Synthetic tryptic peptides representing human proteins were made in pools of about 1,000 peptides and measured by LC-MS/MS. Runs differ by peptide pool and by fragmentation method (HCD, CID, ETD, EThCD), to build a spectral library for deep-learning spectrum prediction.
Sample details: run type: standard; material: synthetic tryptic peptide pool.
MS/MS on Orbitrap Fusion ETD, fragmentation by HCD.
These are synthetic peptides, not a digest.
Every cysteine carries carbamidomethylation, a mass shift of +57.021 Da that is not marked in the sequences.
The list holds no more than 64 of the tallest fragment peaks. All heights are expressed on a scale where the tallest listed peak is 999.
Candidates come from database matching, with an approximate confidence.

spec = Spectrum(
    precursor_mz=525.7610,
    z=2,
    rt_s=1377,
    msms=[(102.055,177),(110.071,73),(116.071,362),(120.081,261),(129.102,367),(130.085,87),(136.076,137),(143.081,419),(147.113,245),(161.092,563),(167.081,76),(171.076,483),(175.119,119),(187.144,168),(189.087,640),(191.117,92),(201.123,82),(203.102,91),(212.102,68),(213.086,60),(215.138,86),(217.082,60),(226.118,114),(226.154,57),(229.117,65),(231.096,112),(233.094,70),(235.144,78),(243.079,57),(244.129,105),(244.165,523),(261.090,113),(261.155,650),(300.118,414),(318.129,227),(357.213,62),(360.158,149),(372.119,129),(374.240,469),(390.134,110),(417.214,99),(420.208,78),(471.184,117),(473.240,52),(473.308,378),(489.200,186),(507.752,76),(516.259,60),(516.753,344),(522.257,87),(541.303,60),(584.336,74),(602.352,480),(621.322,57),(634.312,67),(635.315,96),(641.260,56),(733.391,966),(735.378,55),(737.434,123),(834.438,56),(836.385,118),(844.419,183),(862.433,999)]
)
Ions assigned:
y1 +K	147.113
y2 +N	261.155
y3 +I	374.240
y4^2 +L	244.165
y5 +D	602.352
y6 +M	733.391
y7 +E	862.433
b2 +TS	189.087
b3 +E	318.129
y1-H2O	129.102
y1-NH3	130.085
y2-NH3	244.129
y3-NH3	357.213
y5-H2O	584.336
y7-H2O	844.419
b2-H2O	171.076
b3-H2O	300.118
a2	161.092
precursor-H2O^2	516.753
int. DL-CO	201.123
int. SE	217.082
int. DL	229.117
int. EM-CO	233.094
int. EM-H2O	243.079
int. EM	261.090
int. MDL	360.158
int. MDLI	473.240
int. EMDL	489.200
immonium E	102.055
Candidates: {"TSEMDLINK": "99%"}
Elemental formula: C43H75N11O17S; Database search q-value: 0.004; Measured neutral mass: 1049.507 Da